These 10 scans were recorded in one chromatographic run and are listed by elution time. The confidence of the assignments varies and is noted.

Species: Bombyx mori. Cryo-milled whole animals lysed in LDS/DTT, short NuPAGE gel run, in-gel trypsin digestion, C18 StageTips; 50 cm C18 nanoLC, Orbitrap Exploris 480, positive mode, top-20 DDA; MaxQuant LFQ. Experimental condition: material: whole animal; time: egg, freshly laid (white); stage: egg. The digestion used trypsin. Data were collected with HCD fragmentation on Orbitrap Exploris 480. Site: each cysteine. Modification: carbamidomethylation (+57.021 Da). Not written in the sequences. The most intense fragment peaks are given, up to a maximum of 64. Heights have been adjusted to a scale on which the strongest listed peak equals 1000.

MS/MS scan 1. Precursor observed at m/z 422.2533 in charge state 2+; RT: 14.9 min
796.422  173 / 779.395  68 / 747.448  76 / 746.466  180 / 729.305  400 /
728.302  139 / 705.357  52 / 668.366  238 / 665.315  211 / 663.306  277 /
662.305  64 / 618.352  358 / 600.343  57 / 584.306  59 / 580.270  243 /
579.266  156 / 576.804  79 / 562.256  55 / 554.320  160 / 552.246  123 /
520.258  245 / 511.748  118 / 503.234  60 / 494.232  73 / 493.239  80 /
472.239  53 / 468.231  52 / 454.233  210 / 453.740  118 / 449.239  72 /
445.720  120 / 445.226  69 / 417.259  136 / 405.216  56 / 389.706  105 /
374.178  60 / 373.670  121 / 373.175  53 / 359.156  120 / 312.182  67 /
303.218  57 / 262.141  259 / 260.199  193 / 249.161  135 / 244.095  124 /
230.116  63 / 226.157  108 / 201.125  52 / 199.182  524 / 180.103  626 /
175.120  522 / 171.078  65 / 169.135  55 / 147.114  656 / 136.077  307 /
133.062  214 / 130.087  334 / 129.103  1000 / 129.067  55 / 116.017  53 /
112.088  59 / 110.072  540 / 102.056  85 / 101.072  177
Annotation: nothing assigned
Assignment: unknown

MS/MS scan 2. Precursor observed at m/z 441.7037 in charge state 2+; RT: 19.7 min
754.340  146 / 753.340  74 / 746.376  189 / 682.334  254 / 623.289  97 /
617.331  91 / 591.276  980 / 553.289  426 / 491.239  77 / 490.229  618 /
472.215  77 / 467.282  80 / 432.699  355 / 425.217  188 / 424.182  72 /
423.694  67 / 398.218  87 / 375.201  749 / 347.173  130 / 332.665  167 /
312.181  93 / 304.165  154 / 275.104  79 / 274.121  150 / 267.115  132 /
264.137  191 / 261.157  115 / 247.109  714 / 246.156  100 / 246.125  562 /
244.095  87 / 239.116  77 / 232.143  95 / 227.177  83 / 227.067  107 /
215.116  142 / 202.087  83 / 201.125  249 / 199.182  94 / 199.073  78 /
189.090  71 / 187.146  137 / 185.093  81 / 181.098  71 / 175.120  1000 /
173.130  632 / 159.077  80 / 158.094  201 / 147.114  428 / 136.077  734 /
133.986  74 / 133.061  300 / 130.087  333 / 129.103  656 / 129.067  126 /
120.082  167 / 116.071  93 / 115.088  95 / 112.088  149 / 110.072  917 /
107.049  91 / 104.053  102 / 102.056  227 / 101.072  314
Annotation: 175.120 y1 +R; 304.165 y2 +E; 375.201 y3 +A; 490.229 y4 +D; 591.276 y5 +T; 754.340 y6 +Y; 158.094 y1-NH3; 472.215 y4-H2O; 274.121 b2-H2O; 275.104 b2-NH3; 101.072 a1; 264.137 a2; 432.699 precursor-H2O++; 102.056 immonium E; 112.088 immonium R-NH3; 136.077 immonium Y
Assignment: QYTDAER
ID confidence: 98%
Lower-ranked matches: none close
Mods: none
Protein match: Glucosidase 2 subunit beta (101746261, L8B6C5)

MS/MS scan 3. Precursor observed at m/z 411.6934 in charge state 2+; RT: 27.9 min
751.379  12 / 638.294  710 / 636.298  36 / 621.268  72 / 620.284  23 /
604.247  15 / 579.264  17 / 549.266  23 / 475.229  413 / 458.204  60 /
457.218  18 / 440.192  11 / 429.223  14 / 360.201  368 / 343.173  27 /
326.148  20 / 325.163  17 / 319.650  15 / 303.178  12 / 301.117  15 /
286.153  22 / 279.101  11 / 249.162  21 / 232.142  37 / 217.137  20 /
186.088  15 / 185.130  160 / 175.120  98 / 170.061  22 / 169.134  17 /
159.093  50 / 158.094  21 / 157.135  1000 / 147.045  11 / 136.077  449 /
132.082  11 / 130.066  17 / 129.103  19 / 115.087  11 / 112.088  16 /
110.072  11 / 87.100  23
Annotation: 175.120 y1 +R; 232.142 y2 +G; 549.266 y5 +TTD; 636.298 y6 +S; 158.094 y1-NH3; 458.204 b4-H2O; 112.088 immonium R-NH3; 159.093 immonium W
Assignment: WSTTDGR
ID confidence: 65%
Lower-ranked matches: none close

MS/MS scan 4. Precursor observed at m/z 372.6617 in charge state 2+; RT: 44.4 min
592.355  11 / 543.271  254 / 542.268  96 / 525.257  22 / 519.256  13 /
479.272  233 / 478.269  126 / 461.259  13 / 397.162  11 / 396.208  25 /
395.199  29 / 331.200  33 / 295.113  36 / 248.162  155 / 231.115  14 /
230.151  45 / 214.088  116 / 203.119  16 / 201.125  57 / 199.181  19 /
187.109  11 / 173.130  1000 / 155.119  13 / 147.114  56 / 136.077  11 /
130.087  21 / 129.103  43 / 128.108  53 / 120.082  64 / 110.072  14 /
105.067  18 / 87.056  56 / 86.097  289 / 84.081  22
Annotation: nothing assigned
Assignment: unassigned

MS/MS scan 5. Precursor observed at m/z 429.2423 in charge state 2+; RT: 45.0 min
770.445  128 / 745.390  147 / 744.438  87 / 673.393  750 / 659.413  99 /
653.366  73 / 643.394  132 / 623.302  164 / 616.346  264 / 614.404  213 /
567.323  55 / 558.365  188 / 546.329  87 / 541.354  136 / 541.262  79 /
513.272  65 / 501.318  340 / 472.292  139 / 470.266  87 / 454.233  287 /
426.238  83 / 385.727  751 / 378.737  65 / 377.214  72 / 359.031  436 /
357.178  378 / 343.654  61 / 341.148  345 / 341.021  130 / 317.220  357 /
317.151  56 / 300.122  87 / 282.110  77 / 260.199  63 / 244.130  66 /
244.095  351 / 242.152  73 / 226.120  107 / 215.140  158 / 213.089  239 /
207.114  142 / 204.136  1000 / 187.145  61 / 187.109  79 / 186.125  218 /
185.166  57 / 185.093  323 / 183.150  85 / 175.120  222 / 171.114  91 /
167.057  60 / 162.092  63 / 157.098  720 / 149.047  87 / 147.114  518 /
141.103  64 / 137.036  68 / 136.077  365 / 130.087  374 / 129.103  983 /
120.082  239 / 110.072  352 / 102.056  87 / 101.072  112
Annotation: 147.114 y1 +K; 204.136 y2 +G; 317.220 y3 +I; 558.365 y5 +QL; 673.393 y6 +D; 770.445 y7 +P; 385.727 y7++; 185.093 b2 +SP; 300.122 b3 +D; 541.262 b5 +QL; 129.103 y1-H2O; 130.087 y1-NH3; 186.125 y2-H2O; 187.109 y2-NH3; 377.214 y7-NH3++; 282.110 b3-H2O; 157.098 a2; 513.272 a5; 341.148 internal PDQ; 357.178 internal DQL; 454.233 internal PDQL; 470.266 internal DQLI; 101.072 immonium Q
Assignment: SPDQLIGK
ID confidence: 85%
Lower-ranked matches: none close
Mods: none
Protein match: Hydroxymethylglutaryl-CoA synthase (HMG-S_Bm, A5A798)

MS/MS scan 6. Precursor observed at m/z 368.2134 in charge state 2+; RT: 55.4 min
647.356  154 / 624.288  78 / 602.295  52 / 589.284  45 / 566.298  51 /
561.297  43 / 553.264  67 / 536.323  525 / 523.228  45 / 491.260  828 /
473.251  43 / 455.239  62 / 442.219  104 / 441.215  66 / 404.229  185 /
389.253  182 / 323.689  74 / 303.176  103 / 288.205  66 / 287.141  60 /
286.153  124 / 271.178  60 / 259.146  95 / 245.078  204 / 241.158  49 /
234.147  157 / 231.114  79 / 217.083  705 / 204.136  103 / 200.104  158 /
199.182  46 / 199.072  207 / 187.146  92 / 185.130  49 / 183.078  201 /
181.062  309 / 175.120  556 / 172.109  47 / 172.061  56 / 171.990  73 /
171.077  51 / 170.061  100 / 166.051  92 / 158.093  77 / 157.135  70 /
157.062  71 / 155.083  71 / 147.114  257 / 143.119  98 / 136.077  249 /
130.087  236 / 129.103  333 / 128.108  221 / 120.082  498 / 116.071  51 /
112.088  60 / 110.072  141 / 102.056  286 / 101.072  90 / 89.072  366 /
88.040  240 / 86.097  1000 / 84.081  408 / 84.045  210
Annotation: nothing assigned
Assignment: unidentified

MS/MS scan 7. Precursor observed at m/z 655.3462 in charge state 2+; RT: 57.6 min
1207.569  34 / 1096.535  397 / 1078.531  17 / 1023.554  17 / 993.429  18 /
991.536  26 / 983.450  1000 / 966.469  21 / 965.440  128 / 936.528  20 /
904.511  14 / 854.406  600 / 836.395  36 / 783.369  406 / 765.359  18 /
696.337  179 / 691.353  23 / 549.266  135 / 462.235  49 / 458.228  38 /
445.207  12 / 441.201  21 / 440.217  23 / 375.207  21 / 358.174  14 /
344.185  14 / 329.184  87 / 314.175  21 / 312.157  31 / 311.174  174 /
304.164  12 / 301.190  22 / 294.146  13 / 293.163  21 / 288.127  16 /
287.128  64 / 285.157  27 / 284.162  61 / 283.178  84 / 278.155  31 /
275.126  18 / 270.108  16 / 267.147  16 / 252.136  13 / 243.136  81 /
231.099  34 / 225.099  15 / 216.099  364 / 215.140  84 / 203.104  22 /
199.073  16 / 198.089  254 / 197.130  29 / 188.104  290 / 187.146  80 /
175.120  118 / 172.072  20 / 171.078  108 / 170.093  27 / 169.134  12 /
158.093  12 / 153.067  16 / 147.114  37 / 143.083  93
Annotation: nothing assigned
Assignment: no peptide assigned

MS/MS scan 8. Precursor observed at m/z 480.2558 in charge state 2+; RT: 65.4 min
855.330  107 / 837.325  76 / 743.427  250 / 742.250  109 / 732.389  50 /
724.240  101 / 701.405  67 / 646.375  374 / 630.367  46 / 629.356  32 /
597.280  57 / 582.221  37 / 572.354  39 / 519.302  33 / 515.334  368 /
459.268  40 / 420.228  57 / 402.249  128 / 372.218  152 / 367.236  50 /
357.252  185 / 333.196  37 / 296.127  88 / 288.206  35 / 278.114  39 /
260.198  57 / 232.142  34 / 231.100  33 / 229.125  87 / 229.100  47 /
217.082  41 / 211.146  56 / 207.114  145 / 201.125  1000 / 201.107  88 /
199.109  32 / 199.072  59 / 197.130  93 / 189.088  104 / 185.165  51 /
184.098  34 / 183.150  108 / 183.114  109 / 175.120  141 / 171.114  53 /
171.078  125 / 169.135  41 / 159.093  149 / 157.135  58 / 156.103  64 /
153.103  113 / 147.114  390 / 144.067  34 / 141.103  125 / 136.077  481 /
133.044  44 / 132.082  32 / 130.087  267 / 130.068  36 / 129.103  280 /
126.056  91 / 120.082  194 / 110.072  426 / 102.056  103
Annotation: 175.120 y1 +R; 288.206 y2 +L; 402.249 y3 +N; 515.334 y4 +L; 646.375 y5 +M; 743.427 y6 +P; 372.218 y6++; 217.082 b2 +ES; 199.072 b2-H2O; 296.127 b3-H2O; 102.056 a1; 189.088 a2
Assignment: ESPMLNLR
ID confidence: 95%
Lower-ranked matches: none close
Mods: none

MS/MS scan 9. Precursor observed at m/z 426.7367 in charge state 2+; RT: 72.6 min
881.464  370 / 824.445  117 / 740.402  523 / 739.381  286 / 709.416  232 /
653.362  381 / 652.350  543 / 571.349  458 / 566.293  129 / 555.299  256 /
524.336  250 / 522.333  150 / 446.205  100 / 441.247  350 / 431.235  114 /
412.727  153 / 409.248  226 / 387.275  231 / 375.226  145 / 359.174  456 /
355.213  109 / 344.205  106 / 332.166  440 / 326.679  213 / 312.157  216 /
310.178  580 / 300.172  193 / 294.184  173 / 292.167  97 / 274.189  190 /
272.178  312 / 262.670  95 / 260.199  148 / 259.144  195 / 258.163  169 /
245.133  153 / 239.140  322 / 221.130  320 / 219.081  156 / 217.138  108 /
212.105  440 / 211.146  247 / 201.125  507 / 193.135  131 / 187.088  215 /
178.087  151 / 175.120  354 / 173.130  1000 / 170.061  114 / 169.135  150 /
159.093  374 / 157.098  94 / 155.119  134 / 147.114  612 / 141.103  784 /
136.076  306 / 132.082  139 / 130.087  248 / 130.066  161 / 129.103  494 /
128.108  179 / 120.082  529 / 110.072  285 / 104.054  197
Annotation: 147.114 y1 +K; 294.184 y2 +F; 555.299 y4 +NF; 652.350 y5 +P; 326.679 y5++; 739.381 y6 +S; 201.125 b2 +IS; 129.103 y1-H2O; 130.087 y1-NH3; 173.130 a2; 359.174 internal PNF; 446.205 internal SPNF; 120.082 immonium F
Assignment: ISPNFFK
ID confidence: 95%
Lower-ranked matches: none close
Mods: none
Protein match: Uncharacterized protein (A0A8R2AH50)
Probable co-eluting peptide: LWVGNGEHIVR (3+), giving 175.120 y1; 274.189 y2; 300.172 b2; 387.275 y3; 524.336 y4; 824.445 y7; 881.464 y8

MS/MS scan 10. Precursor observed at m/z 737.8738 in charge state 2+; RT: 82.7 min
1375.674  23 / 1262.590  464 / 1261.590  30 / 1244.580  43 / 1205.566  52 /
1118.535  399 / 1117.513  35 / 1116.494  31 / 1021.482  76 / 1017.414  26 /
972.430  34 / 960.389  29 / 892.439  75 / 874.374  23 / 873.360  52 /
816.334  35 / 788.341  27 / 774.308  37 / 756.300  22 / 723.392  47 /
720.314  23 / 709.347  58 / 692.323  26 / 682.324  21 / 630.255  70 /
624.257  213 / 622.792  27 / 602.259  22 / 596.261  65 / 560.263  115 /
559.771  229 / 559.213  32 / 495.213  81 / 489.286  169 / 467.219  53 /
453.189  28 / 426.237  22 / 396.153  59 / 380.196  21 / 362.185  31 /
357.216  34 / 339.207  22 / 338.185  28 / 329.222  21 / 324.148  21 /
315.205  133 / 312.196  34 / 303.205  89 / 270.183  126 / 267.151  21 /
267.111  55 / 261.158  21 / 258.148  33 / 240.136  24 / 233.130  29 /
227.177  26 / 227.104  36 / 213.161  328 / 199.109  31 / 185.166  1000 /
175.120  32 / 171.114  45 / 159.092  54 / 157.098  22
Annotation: nothing assigned
Assignment: unidentified